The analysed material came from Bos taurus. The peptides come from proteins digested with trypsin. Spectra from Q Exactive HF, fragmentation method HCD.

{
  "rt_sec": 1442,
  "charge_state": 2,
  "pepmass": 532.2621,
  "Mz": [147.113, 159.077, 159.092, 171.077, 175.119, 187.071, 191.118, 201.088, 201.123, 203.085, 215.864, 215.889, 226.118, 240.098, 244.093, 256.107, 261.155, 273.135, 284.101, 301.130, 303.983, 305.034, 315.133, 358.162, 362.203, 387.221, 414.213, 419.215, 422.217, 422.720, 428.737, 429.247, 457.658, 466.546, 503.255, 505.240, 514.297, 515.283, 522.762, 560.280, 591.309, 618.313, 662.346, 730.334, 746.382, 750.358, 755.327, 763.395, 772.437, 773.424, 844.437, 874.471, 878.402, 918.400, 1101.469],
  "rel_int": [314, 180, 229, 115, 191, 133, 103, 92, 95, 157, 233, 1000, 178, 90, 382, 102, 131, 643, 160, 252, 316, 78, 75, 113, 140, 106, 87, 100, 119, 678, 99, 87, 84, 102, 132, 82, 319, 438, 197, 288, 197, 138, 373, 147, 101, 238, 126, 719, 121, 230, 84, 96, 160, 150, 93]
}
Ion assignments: 763.395: y8, 273.135: a2, 662.346: y7, 147.113: y1, 301.130: b2, 159.092: imm(W), 591.309: y6, 284.101: b2-17, 362.203: y3, 261.155: y2
Best match: NWTAGTATNK (very high, 99%)
Elemental formula: C45H70N14O16
Precursor mass error: +0.2 ppm
Bonds covered: 6 of 9
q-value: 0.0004
Protein: Serine incorporator 5 (SERINC5, F1N5T9)
Organism: Bos taurus
Precursor neutral mass: 1062.510 Da
Order not shown by the fragments: N1-W2, G5-A7